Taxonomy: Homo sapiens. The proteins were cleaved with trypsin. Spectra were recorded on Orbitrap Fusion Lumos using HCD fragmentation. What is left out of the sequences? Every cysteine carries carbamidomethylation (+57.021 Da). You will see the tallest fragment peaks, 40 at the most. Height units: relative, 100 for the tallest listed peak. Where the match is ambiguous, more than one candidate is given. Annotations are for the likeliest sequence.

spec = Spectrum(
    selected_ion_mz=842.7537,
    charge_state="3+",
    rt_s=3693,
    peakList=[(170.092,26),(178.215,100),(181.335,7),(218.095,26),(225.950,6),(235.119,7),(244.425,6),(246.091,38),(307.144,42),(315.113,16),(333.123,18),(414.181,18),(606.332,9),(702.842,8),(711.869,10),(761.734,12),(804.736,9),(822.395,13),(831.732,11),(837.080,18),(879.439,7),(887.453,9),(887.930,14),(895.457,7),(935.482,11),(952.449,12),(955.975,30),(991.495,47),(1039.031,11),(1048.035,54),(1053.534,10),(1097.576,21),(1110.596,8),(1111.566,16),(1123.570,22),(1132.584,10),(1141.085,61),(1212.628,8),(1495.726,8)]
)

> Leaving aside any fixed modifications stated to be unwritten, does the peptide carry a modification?
Yes, it bears a diglycine remnant of ubiquitin on K12.

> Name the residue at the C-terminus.
Lysine (K)

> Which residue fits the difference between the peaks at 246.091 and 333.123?
The gap is 87.032, which matches serine (S), residue mass 87.032.

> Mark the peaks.
| m/z | ion |
|---|---|
| 307.144 | y2 +CK |
| 606.332 | y5 +SLV |
| 822.395 | y7 +TD |
| 935.482 | y8 +L |
| 1123.570 | y10 +ST |
| 711.869 | y12²⁺ +GK(+114.04) |
| 887.453 | y15²⁺ +VDH |
| 955.975 | y16²⁺ +H |
| 991.495 | y17²⁺ +A |
| 1048.035 | y18²⁺ +I |
| 1097.576 | y19²⁺ +V |
| 1141.085 | y20²⁺ +S |
| 804.736 | y21³⁺ +M |
| 246.091 | b2 +NM |
| 333.123 | b3 +S |
| 1039.031 | y18-H2O²⁺ |
| 1132.584 | y20-NH3²⁺ |
| 315.113 | b3-H2O |
| 414.181 | b4-H2O |
| 952.449 | b17-NH3²⁺ |
| 218.095 | a2 |
| 837.080 | parent-NH3³⁺ |

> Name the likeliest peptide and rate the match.
NMSVIAHVDHGK(+114.04)STLTDSLVCK
Posterior probability: 0.99
Runners-up: none close